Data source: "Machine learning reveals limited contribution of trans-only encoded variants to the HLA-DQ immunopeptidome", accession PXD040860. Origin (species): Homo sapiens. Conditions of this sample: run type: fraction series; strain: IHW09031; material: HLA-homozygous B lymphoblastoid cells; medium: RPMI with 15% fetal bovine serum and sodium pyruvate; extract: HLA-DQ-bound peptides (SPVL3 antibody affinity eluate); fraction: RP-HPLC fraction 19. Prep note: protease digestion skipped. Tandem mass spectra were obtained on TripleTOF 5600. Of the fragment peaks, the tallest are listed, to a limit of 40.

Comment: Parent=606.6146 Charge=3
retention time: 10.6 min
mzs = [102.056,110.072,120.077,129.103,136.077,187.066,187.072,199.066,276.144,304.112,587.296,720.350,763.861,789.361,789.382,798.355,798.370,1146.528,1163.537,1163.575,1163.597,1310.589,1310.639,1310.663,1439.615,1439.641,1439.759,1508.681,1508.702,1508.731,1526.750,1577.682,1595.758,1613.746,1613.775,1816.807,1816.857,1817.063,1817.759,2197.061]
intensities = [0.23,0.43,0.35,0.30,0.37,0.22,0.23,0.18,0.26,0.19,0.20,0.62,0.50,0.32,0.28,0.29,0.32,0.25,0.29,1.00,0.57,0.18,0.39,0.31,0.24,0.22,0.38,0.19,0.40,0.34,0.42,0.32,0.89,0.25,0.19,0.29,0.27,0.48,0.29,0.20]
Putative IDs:
1. GVHHFARAASEFESSEG - 0.90
Molecular formula: C78H112N24O27
Precursor error: +5.0 ppm
Precursor neutral mass: 1816.822 Da
Stretches of unproven order: G1-E11, E16-G17
Peak labels:
102.056,imm. E
110.072,imm. H
129.103,a2
187.072,y2-H2O
276.144,b3-H2O
304.112,int ESS
720.350,b13^2
763.861,b14^2
798.370,b15-H2O^2
1146.528,b11-NH3
1163.575,b11
1310.639,b12
1508.702,b14-H2O
1595.758,b15-H2O
1613.746,b15